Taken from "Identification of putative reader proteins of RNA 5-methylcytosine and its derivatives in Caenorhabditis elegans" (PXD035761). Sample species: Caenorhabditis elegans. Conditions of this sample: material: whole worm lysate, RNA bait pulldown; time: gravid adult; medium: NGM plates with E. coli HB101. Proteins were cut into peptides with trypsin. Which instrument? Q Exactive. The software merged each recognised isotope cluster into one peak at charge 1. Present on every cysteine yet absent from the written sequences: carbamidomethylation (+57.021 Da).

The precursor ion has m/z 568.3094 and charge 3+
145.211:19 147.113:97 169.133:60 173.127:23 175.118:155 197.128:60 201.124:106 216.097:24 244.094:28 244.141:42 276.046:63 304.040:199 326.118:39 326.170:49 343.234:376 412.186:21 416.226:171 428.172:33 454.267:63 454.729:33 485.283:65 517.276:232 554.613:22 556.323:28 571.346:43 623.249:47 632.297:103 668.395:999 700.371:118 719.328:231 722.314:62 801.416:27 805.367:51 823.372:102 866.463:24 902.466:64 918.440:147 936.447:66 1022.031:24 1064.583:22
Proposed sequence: GGDQQHVTIVPVEPVK
Confidence: 99%
Backbone bonds with an ion: 8 of 15 | Organism: Caenorhabditis elegans | Precursor neutral mass: 1701.906 Da | Stretches of unproven order: G1-H6, V12-E13, P14-V15
Fragment matches:
- y1, 147.113
- internal VP-28, 169.133
- internal VT-28, 173.127
- internal VP, 197.128
- internal VT, 201.124
- internal DQ-28, 216.097
- internal DQ, 244.094
- internal PVE, 326.170
- y3, 343.234
- b8^2+, 412.186
- y4-18, 454.267
- y5, 571.346
- b6, 623.249
- y6, 668.395
- b7, 722.314
- b8-18, 805.367
- b8, 823.372
- b9-18, 918.440
- b9, 936.447